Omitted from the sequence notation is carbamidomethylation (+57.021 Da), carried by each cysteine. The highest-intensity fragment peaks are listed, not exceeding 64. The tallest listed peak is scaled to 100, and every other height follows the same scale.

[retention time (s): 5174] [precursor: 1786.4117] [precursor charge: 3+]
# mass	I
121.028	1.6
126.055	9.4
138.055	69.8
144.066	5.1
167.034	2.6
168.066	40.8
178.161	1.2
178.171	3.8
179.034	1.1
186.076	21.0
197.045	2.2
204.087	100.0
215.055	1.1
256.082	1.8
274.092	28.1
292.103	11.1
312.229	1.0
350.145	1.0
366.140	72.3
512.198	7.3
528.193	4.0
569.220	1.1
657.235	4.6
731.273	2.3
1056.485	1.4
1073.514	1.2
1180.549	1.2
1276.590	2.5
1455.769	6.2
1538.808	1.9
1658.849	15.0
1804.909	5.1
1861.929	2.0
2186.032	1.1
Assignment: no reliable match
Precursor neutral mass: 5356.213 Da

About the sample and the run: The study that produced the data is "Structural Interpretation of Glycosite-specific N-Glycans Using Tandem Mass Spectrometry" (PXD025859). Sample details: organism: Mus musculus; material: brain; treatment: untreated; extract: C18 desalting, MAX then HILIC glycopeptide enrichment. Proteins were cut into peptides with trypsin. Run on Orbitrap Fusion Lumos, fragmented with HCD.